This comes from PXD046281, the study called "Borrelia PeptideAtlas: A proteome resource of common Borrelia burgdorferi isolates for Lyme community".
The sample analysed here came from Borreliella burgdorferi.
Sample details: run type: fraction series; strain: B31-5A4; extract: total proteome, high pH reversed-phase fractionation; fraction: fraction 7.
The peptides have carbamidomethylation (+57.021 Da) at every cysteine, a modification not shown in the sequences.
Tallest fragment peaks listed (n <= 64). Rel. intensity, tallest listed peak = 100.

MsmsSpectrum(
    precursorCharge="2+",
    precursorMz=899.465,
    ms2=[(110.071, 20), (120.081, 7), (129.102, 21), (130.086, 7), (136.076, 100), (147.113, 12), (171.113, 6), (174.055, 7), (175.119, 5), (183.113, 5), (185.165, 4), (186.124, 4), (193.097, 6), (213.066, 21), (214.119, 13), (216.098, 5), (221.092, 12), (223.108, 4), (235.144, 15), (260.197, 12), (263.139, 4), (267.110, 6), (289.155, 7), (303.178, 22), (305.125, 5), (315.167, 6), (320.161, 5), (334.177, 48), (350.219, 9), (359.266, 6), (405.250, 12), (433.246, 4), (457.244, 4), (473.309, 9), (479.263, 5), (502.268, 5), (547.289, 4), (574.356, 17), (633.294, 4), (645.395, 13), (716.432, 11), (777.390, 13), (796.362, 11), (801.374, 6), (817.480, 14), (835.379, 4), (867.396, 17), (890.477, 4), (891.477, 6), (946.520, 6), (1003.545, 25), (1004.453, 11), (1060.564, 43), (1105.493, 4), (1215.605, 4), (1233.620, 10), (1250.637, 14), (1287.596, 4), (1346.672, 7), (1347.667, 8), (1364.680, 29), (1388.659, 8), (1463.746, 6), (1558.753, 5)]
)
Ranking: no peptide assigned